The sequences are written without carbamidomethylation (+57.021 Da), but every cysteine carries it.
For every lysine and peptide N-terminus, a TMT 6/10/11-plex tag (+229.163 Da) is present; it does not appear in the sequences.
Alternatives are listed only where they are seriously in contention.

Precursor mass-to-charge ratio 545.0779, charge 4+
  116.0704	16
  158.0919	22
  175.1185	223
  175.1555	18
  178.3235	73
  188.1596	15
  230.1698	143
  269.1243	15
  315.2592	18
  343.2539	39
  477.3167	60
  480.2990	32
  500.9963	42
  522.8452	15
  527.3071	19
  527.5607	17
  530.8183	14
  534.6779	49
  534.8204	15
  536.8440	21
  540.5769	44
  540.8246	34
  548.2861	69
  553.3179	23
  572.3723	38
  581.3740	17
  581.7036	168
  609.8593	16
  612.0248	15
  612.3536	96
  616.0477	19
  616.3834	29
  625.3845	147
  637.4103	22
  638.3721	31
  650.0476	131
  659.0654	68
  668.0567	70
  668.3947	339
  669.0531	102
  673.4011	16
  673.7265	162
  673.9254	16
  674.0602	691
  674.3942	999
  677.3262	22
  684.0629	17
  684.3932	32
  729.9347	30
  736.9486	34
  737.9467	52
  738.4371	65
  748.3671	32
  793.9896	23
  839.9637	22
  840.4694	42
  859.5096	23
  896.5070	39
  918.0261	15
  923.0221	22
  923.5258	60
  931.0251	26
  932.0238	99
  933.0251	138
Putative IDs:
- LSDKGLKAELMER, firm, 99%
Modified residues: only the fixed ones; Protein: Heterogeneous nuclear ribonucleoprotein U (HNRNPU, Q00839); Location: 25-37; Stretches of unproven order: S2-K4
Peak assignments: 175.1185 = y1+, 548.2861 = y4+, 677.3262 = y5+, 748.3671 = y6+, 553.3179 = y7++, 609.8593 = y8++, 638.3721 = y9++, 918.0261 = y12++, 612.3536 = y12+++, 343.2539 = b1+, 480.2990 = b5++, 536.8440 = b6++, 477.3167 = b7+++, 500.9963 = b8+++, 581.7036 = b10+++, 625.3845 = b11+++, 668.3947 = b12+++, 158.0919 = y1-NH3+, 527.3071 = b3-H2O+, 315.2592 = a1+, 540.5769 = parent-H2O++++, 540.8246 = parent-NH3++++, 230.1698 = whole tag

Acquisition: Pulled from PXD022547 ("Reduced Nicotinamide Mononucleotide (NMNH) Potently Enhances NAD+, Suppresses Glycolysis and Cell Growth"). Taxonomy: Homo sapiens. Recorded for this sample: material: cultured cells. Protein digestion was performed with trypsin. Measured on Orbitrap Fusion Lumos (HCD).